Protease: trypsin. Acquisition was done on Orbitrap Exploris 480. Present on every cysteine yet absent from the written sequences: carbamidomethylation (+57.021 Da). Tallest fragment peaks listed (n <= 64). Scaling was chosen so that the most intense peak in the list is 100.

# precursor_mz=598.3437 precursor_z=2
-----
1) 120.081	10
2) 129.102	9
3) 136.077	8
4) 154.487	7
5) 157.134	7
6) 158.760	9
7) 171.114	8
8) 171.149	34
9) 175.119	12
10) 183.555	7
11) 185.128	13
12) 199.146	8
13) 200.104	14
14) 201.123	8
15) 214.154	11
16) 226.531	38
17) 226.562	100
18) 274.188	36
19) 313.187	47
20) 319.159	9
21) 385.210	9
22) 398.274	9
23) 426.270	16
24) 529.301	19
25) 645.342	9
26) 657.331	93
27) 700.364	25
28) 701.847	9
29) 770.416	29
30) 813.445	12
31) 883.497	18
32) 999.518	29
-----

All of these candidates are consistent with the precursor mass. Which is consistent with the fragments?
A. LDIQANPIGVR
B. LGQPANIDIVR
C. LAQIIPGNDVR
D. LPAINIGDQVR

C fits best. b and y ions matched: 2 for A, 3 for B, 8 for C and 2 for D.

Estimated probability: 99%
Fragment matches:
  657.331 y(6)+
  313.187 b(3)+
  274.188 y(2)+
  770.416 y(7)+
  883.497 y(8)+
  426.270 b(4)+
  200.104 int AQ
  185.128 b(2)+
  175.119 y(1)+
  398.274 a(4)+
  157.134 a(2)+